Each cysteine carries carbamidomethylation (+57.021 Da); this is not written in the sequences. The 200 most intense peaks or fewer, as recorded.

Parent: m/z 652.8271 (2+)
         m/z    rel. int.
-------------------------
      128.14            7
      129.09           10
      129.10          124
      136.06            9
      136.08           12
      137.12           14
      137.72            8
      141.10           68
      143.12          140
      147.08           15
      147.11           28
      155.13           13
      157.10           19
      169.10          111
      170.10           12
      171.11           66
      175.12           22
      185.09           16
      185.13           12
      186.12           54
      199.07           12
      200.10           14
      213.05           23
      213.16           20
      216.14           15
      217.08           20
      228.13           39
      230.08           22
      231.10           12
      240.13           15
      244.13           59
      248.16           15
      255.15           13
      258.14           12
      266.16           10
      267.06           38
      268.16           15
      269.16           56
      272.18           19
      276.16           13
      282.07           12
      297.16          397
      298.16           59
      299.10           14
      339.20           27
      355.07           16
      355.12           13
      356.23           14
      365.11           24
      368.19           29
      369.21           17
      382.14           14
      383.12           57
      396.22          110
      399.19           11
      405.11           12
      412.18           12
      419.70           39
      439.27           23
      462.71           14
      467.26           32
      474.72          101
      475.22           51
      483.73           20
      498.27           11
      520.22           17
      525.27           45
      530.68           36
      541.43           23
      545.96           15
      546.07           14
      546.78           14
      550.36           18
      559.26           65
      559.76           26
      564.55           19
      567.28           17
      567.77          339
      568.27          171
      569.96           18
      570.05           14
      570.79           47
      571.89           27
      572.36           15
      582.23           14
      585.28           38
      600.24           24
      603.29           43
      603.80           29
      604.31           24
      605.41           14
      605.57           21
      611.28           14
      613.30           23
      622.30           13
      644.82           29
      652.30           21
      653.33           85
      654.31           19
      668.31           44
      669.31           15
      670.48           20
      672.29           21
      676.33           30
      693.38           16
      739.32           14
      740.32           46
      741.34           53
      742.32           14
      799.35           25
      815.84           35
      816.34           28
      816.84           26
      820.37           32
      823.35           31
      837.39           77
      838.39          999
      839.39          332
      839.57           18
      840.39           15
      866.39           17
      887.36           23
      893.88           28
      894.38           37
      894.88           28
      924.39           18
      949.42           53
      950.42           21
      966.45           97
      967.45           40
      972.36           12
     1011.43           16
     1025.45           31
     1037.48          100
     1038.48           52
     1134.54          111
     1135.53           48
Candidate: VAPAQPSEEGPGR(+10.01)
Reliability: very high
Competing matches: none
Modified residues: a heavy SILAC label on R13
Monoisotopic mass: 1303.6396 Da
Error: +0.0 ppm
Backbone bonds with an ion: 10 of 12
Protein match: Eukaryotic translation initiation factor 4B (EIF4B, P23588)
Position in protein: 512-524
Stretches of unproven order: S7-E8, P11-G12
Peak assignments: {"141.10": "internal AP-28", "143.12": "a2", "157.10": "internal PS-28", "169.10": "internal AP", "170.10": "internal AP 13C", "171.11": "b2", "185.09": "internal PS", "185.13": "y1", "199.07": "internal SE-18", "200.10": "internal AQ", "217.08": "internal SE", "240.13": "internal APA", "268.16": "b3", "297.16": "internal PAQ", "298.16": "internal PAQ 13C", "339.20": "b4", "368.19": "internal APAQ", "396.22": "y4", "419.70": "y8^2+", "439.27": "a5", "467.26": "b5", "474.72": "y9-18^2+", "475.22": "y9-18^2+ 13C", "483.73": "y9^2+", "525.27": "y5", "559.26": "y11-17^2+", "559.76": "y11-17^2+ 13C", "567.77": "y11^2+", "568.27": "y11^2+ 13C", "603.29": "y12^2+", "603.80": "y12^2+ 13C", "741.34": "y7", "820.37": "y8-18", "838.39": "y8", "839.39": "y8 13C", "840.39": "y8 13C2", "949.42": "b10-17", "950.42": "b10-17 13C", "966.45": "b10", "967.45": "b10 13C", "1037.48": "y10", "1038.48": "y10 13C", "1134.54": "y11", "1135.53": "y11 13C"}

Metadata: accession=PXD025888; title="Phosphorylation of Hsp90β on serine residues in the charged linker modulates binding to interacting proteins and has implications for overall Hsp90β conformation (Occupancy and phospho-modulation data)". In terms of species, the sample is from Homo sapiens. The mass spectrometer was Orbitrap Fusion.